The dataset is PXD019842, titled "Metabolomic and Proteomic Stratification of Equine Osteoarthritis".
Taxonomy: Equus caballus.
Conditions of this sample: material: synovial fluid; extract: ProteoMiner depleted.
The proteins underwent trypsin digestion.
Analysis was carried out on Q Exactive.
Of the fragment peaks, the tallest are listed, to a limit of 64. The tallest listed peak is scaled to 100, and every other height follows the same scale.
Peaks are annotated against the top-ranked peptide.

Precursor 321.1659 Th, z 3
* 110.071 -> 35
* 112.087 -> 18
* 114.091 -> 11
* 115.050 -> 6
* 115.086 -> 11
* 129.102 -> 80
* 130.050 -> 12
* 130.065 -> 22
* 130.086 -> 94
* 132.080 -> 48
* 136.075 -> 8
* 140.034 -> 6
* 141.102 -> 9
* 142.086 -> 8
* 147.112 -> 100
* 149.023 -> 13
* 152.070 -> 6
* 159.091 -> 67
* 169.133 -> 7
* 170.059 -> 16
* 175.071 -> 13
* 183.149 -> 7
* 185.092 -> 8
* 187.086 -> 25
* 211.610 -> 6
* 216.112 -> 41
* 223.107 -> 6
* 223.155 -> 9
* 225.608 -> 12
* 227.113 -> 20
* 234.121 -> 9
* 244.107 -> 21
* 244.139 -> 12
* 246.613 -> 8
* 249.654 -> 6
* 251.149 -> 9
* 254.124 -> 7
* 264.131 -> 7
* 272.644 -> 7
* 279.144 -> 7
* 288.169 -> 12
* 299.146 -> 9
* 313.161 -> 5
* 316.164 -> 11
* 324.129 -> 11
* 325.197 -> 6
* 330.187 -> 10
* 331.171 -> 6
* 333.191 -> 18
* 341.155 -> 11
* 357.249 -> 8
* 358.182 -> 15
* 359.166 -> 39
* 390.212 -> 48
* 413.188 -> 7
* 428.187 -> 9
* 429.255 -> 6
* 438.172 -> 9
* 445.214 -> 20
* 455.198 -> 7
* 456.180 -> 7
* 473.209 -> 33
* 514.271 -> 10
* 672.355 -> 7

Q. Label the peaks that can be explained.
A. 147.112 (y1 +K), 333.191 (y2 +W), 390.212 (y3 +G), 359.166 (b3 +DSR), 473.209 (b4 +N), 129.102 (y1-H2O), 130.086 (y1-NH3), 316.164 (y2-NH3), 341.155 (b3-H2O), 455.198 (b4-H2O), 456.180 (b4-NH3), 175.071 (a2), 331.171 (a3), 445.214 (a4), 358.182 (internal SRN), 112.087 (immonium R-NH3), 159.091 (immonium W)

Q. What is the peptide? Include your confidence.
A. DSRNVGWK (99%)

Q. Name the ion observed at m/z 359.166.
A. The signal at m/z 359.166 corresponds to b3, namely the first 3 residues (DSR), charge 1+.

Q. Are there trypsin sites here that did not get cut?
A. Count: 1. Location: after R3.

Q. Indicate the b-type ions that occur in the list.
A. b3 and b4.

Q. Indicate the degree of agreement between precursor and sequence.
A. The calculated m/z is 321.1665, so the error is -1.9 ppm.